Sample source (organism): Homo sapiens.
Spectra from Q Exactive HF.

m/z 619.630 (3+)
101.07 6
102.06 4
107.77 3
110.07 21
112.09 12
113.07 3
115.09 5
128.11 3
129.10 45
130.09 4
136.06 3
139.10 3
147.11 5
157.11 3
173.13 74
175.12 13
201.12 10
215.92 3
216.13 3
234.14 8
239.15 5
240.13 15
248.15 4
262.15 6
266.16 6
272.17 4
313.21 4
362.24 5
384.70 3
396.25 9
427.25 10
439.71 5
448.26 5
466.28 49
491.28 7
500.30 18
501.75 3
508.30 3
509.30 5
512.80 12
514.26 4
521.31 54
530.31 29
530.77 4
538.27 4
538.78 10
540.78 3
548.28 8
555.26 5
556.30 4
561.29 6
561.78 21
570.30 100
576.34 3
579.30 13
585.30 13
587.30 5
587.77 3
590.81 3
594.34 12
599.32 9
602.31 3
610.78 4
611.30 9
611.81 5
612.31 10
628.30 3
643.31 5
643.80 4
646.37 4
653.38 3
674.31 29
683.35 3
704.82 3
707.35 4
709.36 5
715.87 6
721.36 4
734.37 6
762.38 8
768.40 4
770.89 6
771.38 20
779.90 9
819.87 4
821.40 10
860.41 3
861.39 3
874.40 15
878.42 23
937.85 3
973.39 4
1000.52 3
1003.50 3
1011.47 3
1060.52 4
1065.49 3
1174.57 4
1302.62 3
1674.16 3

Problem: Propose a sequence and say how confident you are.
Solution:
1. SIQKQNS(+79.97)LGSNEEKSK - near certain, 99%

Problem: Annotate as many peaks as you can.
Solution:
| m/z | ion |
|---|---|
| 101.07 | imm Q |
| 102.06 | imm E |
| 129.10 | y1-H2O |
| 130.09 | y1-NH3 |
| 147.11 | y1 |
| 173.13 | a2 |
| 201.12 | b2 |
| 216.13 | y2-H2O |
| 234.14 | y2 |
| 362.24 | y3 |
| 384.70 | b7-H3PO4++ |
| 439.71 | y8++ |
| 491.28 | y4 |
| 530.77 | y10-H3PO4++ |
| 570.30 | b11-H3PO4++ |
| 602.31 | y5-H2O |
| 715.87 | y13-H3PO4++ |
| 734.37 | y6 |
| 768.40 | b7-H3PO4 |
| 779.90 | y14-H3PO4++ |
| 819.87 | y14-H2O++ |
| 821.40 | y7 |
| 860.41 | y8-H2O |
| 861.39 | y8-NH3 |
| 878.42 | y8 |
| 1060.52 | y10-H3PO4 |
| 1174.57 | y11-H3PO4 |
| 1302.62 | y12-H3PO4 |

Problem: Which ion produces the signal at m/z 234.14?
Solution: The ion observed at m/z 234.14 is y2. It represents the last 2 residues (SK), charge 1+.

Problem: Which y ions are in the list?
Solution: y1, y2, y3, y4, y6, y7 and y8.